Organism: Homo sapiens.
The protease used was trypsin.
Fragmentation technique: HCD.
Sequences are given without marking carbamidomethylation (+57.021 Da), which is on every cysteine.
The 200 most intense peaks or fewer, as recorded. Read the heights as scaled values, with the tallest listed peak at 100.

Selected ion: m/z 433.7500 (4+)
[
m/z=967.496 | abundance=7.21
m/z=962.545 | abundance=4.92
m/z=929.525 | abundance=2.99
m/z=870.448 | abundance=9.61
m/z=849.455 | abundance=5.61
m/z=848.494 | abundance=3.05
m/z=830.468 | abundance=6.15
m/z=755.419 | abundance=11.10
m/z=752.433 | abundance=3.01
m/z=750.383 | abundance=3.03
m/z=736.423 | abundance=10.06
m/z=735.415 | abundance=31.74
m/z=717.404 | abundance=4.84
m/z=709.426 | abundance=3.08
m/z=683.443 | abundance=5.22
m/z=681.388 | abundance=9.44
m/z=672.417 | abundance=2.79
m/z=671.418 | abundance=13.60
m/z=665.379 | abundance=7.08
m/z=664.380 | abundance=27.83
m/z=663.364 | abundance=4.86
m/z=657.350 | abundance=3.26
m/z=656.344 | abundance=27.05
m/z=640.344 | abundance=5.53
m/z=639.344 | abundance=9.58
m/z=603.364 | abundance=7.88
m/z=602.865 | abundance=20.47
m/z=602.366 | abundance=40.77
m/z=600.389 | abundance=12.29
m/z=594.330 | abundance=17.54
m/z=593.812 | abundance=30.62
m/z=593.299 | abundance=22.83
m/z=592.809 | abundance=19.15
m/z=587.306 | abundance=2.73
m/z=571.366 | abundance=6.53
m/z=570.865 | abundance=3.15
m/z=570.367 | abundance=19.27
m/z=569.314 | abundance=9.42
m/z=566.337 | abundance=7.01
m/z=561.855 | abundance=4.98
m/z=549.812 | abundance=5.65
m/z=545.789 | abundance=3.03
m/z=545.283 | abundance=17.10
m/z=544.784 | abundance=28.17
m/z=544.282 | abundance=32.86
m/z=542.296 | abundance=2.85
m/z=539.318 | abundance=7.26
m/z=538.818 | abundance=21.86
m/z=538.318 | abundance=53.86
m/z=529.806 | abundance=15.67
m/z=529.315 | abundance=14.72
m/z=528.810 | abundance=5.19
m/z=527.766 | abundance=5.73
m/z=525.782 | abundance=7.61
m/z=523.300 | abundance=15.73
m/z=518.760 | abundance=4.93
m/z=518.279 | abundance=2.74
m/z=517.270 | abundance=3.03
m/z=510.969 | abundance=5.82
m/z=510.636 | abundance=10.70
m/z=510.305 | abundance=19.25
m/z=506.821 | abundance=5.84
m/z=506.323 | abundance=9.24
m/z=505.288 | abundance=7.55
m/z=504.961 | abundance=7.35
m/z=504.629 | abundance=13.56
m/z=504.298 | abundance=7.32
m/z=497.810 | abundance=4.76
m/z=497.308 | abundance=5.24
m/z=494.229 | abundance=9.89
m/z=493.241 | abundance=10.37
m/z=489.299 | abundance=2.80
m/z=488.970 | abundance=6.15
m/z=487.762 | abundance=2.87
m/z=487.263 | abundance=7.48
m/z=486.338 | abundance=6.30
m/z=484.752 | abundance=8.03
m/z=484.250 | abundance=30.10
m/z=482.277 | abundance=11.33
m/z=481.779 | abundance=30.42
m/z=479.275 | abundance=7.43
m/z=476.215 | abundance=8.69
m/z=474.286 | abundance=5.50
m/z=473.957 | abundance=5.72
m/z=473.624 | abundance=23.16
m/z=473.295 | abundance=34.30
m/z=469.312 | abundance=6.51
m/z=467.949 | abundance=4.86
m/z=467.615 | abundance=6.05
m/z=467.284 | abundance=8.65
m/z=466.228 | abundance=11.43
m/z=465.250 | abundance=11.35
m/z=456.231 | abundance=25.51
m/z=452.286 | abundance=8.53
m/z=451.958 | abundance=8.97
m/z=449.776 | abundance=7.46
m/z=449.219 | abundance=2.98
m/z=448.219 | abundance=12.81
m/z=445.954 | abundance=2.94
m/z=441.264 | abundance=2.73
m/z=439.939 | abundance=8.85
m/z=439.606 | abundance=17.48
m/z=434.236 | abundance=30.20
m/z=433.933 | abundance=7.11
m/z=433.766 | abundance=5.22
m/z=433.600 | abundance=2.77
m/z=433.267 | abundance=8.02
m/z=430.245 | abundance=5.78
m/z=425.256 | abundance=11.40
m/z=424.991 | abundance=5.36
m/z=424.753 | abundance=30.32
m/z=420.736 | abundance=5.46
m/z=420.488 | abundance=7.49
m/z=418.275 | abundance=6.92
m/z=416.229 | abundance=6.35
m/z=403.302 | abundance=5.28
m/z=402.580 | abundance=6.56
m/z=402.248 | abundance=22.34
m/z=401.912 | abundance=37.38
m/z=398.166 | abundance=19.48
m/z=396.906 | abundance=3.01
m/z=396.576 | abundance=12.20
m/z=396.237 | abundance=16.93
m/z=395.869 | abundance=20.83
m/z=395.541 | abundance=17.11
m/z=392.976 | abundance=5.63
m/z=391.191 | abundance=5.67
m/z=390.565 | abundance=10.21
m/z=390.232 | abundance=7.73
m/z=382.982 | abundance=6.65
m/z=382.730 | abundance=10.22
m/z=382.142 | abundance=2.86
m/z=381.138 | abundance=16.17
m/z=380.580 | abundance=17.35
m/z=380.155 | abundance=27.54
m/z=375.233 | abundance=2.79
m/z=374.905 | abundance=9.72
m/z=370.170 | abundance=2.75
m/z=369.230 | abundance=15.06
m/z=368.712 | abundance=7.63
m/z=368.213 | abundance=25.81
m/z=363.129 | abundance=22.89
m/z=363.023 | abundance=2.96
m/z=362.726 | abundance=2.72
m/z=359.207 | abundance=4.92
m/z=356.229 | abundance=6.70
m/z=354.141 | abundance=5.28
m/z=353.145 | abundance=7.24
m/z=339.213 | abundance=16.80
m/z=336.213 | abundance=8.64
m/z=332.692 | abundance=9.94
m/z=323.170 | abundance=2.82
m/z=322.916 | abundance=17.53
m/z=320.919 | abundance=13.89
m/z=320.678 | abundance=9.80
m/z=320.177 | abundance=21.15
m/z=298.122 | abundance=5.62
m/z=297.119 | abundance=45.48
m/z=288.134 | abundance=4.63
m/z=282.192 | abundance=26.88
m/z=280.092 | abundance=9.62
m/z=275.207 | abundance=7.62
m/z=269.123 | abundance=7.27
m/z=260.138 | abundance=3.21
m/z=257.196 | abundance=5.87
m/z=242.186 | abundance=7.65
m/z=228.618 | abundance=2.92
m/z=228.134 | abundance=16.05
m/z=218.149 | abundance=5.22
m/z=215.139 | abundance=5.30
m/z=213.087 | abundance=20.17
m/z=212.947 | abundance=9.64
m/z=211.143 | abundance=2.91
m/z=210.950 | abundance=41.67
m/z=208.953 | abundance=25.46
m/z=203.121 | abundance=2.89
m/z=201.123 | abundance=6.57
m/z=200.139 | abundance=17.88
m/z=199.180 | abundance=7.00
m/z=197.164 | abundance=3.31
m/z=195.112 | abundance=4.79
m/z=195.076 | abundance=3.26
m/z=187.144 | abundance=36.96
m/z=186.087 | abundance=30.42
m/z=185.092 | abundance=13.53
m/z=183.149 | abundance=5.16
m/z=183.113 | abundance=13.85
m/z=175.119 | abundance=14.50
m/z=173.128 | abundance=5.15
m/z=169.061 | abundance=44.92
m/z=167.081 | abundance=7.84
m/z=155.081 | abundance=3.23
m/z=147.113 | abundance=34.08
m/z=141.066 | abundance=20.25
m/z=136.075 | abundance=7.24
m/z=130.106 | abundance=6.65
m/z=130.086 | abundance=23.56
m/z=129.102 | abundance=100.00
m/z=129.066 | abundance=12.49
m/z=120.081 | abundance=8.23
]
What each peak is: y1 +K (147.113), y2 +K (275.207), y3 +K (403.302), y5 +NM[+15.9949] (664.380), y5(2+) (332.692), y6 +A (735.415), y6(2+) (368.213), y7 +I (848.494), y7(2+) (424.753), y8 +N (962.545), y8(2+) (481.779), y9(2+) +L (538.318), y10(2+) +K (602.366), y10(3+) (401.912), y11(3+) +I (439.606), y12(2+) +T (709.426), y12(3+) (473.295), y1-H2O (129.102), y1-NH3 (130.086), y2-H2O (257.196), y4-CH4SO (486.338), y6-CH4SO (671.418), y6-CH4SO(2+) (336.213), y8-CH4SO(2+) (449.776), y9-NH3(2+) (529.806), y10-CH4SO(2+) (570.367), b2-H2O (169.061), b3-H2O (297.119), b4-H2O (398.166), b6-H2O (639.344), b6-H2O(2+) (320.177), b7-H2O (752.433), b12-H2O(2+) (656.344), internal KLN (356.229), internal IKLN (469.312), y1-H2O+i (130.106), b3-H2O+i (298.122), b6-H2O(2+)+i (320.678), y6(2+)+i (368.712), y10(3+)+i (402.248), y10(3+)+2i (402.580), y7(2+)+i (425.256), y11(3+)+i (439.939), y8(2+)+i (482.277), y9(2+)+i (538.818), y9(2+)+2i (539.318), y10-CH4SO(2+)+i (570.865), y10(2+)+i (602.865), y10(2+)+2i (603.364), b6-H2O+i (640.344), y5+i (665.379), y6-CH4SO+i (672.417), y6+i (736.423)
Matches:
1) EGQTIKLNIANM[+15.9949]KKK	high, 99%
Modifications: oxidation on M12
Chemical formula: C74H134N22O23S
Calculated monoisotopic mass: 1730.9713 Da
Share of listed intensity explained: 39%
Bonds covered: 11 of 14
Species: Homo sapiens
Measured neutral mass: 1730.971 Da
Residues the ladder does not order: E1-Q3, N11-M12